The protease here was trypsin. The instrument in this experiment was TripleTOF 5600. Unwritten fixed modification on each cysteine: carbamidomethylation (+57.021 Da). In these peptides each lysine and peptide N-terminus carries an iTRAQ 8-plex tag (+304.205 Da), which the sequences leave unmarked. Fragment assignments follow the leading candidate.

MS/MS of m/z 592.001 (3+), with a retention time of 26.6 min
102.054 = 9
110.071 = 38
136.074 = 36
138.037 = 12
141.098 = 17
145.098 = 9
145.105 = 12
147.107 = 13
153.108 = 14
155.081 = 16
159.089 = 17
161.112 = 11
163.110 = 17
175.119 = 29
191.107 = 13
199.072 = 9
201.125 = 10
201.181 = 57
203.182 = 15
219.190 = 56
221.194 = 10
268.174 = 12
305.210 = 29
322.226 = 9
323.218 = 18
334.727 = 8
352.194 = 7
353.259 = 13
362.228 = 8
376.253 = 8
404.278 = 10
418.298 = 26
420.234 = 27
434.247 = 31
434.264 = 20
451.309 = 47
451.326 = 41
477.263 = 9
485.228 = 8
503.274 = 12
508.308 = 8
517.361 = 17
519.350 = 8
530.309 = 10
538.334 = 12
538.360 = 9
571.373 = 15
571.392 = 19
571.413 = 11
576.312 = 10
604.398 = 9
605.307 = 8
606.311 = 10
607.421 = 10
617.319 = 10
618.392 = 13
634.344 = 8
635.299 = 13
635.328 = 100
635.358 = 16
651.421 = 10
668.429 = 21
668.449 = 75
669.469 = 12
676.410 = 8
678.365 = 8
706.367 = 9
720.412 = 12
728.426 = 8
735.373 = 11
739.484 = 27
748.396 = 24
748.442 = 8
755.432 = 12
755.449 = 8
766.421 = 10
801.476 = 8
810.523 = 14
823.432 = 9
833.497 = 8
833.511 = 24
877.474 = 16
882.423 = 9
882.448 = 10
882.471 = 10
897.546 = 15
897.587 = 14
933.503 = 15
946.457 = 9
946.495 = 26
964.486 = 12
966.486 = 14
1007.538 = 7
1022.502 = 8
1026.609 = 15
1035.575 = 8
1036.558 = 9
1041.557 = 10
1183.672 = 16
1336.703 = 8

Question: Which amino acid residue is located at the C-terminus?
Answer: Arginine [R].

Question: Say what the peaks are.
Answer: 175.119 is y1 +R, 571.392 is y5, 668.449 is y6 +P, 334.727 is y6++, 739.484 is y7 +A, 810.523 is y8 +A, 897.546 is y9 +S, 1026.609 is y10 +E, 434.247 is b1 +E, 635.328 is b3 +SN, 877.474 is b5 +IE, 964.486 is b6 +S, 651.421 is y6-NH3, 503.274 is b2-H2O, 617.319 is b3-H2O, 946.495 is b6-H2O, 102.054 is Imm-E, 305.210 is tag ion

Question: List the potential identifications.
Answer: ESNIESAAPGLILR (very high, 99%)

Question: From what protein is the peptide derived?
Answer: FHA domain-containing protein (Ahy_A04g017432, A0A445DB03), residues 669 to 682; it is shared, with other genes numbering 1.

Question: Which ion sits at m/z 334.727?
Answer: The peak at m/z 334.727 is the ion y6++, which here means the last 6 residues (PGLILR), charge 2+.

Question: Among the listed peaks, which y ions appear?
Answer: y1, y5, y6, y7, y8, y9 and y10.

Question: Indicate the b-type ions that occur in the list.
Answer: b1, b3, b5 and b6.